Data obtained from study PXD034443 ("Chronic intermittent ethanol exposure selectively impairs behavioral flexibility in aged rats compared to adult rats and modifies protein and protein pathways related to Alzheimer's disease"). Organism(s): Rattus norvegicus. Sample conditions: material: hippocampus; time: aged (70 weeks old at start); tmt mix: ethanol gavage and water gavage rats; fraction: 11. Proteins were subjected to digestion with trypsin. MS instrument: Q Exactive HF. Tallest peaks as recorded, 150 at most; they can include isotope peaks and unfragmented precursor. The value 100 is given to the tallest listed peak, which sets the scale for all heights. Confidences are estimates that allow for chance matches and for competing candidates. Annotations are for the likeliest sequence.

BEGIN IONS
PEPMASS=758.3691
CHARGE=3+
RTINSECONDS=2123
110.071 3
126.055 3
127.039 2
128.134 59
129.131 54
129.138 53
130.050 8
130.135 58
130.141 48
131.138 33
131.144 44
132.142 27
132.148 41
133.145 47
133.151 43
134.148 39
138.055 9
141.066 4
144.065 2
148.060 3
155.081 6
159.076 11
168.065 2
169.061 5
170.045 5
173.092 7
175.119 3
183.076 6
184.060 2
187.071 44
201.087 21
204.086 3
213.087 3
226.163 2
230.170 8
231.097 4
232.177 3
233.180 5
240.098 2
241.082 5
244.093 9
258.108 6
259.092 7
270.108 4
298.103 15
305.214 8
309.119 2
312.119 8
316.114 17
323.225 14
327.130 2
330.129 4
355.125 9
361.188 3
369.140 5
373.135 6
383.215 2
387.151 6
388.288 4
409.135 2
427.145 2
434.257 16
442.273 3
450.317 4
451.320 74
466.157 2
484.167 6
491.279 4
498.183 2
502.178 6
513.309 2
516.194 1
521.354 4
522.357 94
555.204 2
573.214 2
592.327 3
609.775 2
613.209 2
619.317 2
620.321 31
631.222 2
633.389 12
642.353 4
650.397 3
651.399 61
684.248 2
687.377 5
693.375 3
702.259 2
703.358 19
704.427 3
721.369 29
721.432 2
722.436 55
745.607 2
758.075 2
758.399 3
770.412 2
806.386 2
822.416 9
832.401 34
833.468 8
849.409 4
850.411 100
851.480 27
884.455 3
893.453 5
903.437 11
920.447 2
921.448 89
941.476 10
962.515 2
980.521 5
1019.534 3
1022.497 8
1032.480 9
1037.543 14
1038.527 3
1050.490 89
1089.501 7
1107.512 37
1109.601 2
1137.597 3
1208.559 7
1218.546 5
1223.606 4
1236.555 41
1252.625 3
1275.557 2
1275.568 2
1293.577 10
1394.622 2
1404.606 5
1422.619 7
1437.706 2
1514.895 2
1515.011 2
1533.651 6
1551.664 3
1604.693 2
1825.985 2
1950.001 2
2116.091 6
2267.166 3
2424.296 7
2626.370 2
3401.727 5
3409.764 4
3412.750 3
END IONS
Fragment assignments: y1 (451.320), y1²⁺ (226.163), y2 (522.357), y3 (651.399), y4 (722.436), y5 (851.480), y6 (980.521), y7 (1037.543), y9 (1223.606), b1 (434.257), b2 (491.279), b3 (620.321), b4 (721.369), b5 (850.411), b6 (921.448), b7 (1050.490), b8 (1107.512), b9 (1236.555), b10 (1293.577), b11 (1422.619), b12 (1551.664), y3-H2O (633.389), y4-H2O (704.427), y5-H2O (833.468), y6-H2O (962.515), y7-H2O (1019.534), b4-H2O (703.358), b5-H2O (832.401), b6-H2O (903.437), b7-H2O (1032.480), b8-H2O (1089.501), b9-H2O (1218.546), b10-H2O (1275.568), b11-H2O (1404.606), b12-H2O (1533.651), b13-H2O (1604.693), a3 (592.327), a4 (693.375), a5 (822.416), a6 (893.453), a7 (1022.497), a9 (1208.559), a11 (1394.622), internal-GE-CO (159.076), internal-GE-H2O (169.061), internal-EA-CO (173.092), internal-EA-H2O (183.076), internal-GE (187.071), internal-EA (201.087), internal-ET-H2O (213.087), internal-ET (231.097), internal-AEG-H2O (240.098), internal-EE-H2O (241.082), internal-GEG (244.093), internal-AEG (258.108), internal-EE (259.092), internal-EGE-H2O (298.103), internal-EAE-H2O (312.119), internal-EGE (316.114), internal-EAE (330.129), internal-EGEG (373.135), internal-EAEG (387.151), whole tag (305.214), reporter ion (128.134), reporter ion (129.131), reporter ion (129.138), reporter ion (130.135), reporter ion (130.141), reporter ion (131.138), reporter ion (131.144), reporter ion (132.142), reporter ion (132.148), reporter ion (133.145), reporter ion (133.151), reporter ion (134.148)
Peptide call: (tmtpro)-EGETEAEGEGEEAEAK(tmtpro) (prob. 99%)
PTMs: a TMTpro tag on the N-terminus and a TMTpro tag on K16; Calculated mass: 2272.0840 Da; Explained intensity: 87%; Protein match: Neurofilament medium polypeptide (Nefm, P12839); Location: 561-576; Protein's organism: Rattus norvegicus; Neutral mass: 2272.085 Da; Order not fixed by the main ion series: none